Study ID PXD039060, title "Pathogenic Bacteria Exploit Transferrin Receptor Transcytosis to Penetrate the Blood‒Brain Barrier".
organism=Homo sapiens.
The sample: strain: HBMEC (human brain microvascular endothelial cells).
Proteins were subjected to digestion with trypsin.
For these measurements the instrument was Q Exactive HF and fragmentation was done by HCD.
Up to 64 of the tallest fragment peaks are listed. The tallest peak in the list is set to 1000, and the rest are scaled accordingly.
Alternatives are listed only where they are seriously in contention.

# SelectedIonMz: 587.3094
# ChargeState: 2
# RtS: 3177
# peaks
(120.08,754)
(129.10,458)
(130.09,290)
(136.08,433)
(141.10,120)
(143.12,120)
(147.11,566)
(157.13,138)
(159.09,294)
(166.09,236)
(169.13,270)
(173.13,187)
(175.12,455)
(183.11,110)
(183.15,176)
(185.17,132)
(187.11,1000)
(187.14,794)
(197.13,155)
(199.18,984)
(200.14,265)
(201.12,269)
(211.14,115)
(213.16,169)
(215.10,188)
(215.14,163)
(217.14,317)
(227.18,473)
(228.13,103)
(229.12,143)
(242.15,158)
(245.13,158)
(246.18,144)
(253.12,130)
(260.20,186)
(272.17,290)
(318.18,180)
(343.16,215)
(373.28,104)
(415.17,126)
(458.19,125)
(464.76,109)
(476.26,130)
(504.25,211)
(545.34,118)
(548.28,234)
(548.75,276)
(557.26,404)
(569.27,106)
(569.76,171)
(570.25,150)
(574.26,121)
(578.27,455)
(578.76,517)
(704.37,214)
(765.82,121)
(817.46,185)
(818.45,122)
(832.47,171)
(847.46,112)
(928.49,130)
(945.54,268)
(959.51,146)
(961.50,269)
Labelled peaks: [(147.11, "y1 +K"), (246.18, "y2 +V"), (545.34, "y4 +WI"), (959.51, "y7 +NNW"), (215.10, "b2 +DV"), (129.10, "y1-H2O"), (130.09, "y1-NH3"), (187.11, "a2"), (159.09, "imm(W)")]
Suggested sequence: DVNNWWIVK (confidence 0.98)
Chemical formula: C56H80N14O14; Mass error: +5.5 ppm; Cleavages seen: 4 of 8; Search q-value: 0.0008; From protein: Protein O-mannosyl-transferase 1 (POMT1, Q9Y6A1); Residues: 371-379; Residues the ladder does not order: D1-V2, N3-W5, W6-I7